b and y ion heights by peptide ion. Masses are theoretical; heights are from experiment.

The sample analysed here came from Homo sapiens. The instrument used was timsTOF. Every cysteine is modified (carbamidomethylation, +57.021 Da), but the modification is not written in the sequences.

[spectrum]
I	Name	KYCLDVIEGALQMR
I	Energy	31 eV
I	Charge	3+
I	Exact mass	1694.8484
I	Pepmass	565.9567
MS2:
306.159  47 = y(2)
434.218  24 = y(3)
547.302  52 = y(4)
565.280  47 = b(4)
566.295  53 = y(10)++
618.339  27 = y(5)
675.361  85 = y(6)
680.307  46 = b(5)
761.376  13 = b(13)++
779.376  29 = b(6)
804.403  100 = y(7)
892.460  44 = b(7)
917.487  25 = y(8)
1078.524  28 = b(9)
1149.561  35 = b(10)
1244.667  7 = y(11)

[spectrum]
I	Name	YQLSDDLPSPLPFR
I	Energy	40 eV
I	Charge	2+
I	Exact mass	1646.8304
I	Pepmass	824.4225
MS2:
292.129  81 = b(2)
405.213  55 = b(3)
419.240  86 = y(3)
492.245  91 = b(4)
532.324  56 = y(4)
607.272  50 = b(5)
629.377  100 = y(5)
716.409  35 = y(6)
722.299  78 = b(6)
813.462  91 = y(7)
835.383  31 = b(7)
926.546  75 = y(8)
1156.600  84 = y(10)
1229.605  11 = b(11)
1243.632  54 = y(11)
1356.716  20 = y(12)

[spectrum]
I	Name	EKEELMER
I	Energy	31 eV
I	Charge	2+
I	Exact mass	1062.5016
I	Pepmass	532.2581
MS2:
175.119  7 = y(1)
258.145  7 = b(2)
304.162  13 = y(2)
387.187  17 = b(3)
435.202  27 = y(3)
516.230  9 = b(4)
548.286  51 = y(4)
629.314  5 = b(5)
677.329  52 = y(5)
760.355  6 = b(6)
806.371  100 = y(6)
889.397  6 = b(7)
934.466  5 = y(7)

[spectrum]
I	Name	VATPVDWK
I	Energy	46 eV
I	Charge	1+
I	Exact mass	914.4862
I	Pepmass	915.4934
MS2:
333.192  77 = y(2)
448.219  70 = y(3)
468.282  100 = b(5)
583.309  100 = b(6)
644.340  49 = y(5)
745.388  91 = y(6)
769.388  52 = b(7)

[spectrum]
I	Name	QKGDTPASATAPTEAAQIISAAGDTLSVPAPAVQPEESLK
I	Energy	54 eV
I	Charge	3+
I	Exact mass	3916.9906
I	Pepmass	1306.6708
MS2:
633.340  50 = y(12)++
698.347  19 = b(7)
702.367  100 = y(6)
749.363  41 = b(16)++
785.379  54 = b(8)
830.425  13 = y(7)
890.970  59 = y(17)++
926.476  51 = b(19)++
929.494  20 = y(8)
1028.501  39 = b(11)
1034.034  38 = y(21)++
1097.584  16 = y(10)
1127.053  29 = b(24)++
1168.621  22 = y(11)
1226.601  41 = b(13)
1234.119  46 = b(26)++
1265.674  78 = y(12)
1277.635  16 = b(27)++
1327.169  43 = b(28)++
1481.274  43 = y(30)++
1610.833  35 = y(33)++

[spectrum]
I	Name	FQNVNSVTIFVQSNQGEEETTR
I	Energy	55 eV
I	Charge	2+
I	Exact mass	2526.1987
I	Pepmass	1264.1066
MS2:
489.246  79 = b(4)
635.299  100 = y(5)
821.364  36 = y(7)
1003.521  74 = b(9)
1150.589  80 = b(10)
1377.624  11 = y(12)
1524.693  70 = y(13)

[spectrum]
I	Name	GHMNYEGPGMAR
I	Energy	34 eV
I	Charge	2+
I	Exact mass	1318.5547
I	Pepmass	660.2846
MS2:
195.088  54 = b(2)
326.128  71 = b(3)
440.171  68 = b(4)
531.271  56 = y(5)
588.292  100 = y(6)
603.234  44 = b(5)
717.335  50 = y(7)
732.277  36 = b(6)
789.298  39 = b(7)
880.398  31 = y(8)
943.373  43 = b(9)
994.441  81 = y(9)
1125.482  32 = y(10)
1145.450  64 = b(11)

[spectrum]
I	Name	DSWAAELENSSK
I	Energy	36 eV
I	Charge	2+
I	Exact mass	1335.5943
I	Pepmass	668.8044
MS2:
435.220  58 = y(4)
460.183  57 = b(4)
564.262  30 = y(5)
677.346  56 = y(6)
877.426  47 = y(8)
948.463  100 = y(9)

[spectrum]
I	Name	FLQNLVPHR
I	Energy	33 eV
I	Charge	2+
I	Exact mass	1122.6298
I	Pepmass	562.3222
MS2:
261.160  39 = b(2)
312.178  44 = y(2)
389.218  47 = b(3)
409.231  100 = y(3)
503.261  35 = b(4)
508.299  89 = y(4)
616.345  35 = b(5)
621.383  15 = y(5)
735.426  72 = y(6)
863.485  26 = y(7)
976.569  17 = y(8)

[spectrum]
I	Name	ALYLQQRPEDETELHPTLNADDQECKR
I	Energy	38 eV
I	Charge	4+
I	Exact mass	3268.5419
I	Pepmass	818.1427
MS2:
348.192  85 = b(3)
418.190  73 = y(6)++
461.276  80 = b(4)
463.245  72 = y(3)
511.222  47 = y(8)++
589.334  57 = b(5)
592.287  54 = y(4)
723.836  100 = y(12)++
787.378  50 = b(13)++
835.373  26 = y(6)
848.907  63 = y(14)++
912.450  62 = b(15)++
963.952  43 = y(16)++
1085.987  68 = y(18)++
1135.480  86 = y(9)
1160.582  36 = b(20)++
1446.664  44 = y(12)

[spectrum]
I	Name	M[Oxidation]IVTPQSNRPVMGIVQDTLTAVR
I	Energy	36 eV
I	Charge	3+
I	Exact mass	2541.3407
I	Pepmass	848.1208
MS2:
360.195  25 = b(3)
461.243  34 = b(4)
501.783  39 = y(9)++
522.269  46 = b(9)++
775.431  14 = y(7)
903.489  37 = y(8)
929.004  31 = y(17)++
1002.558  30 = y(9)
1041.560  27 = y(19)++
1043.530  67 = b(9)
1092.084  63 = y(20)++
1141.618  100 = y(21)++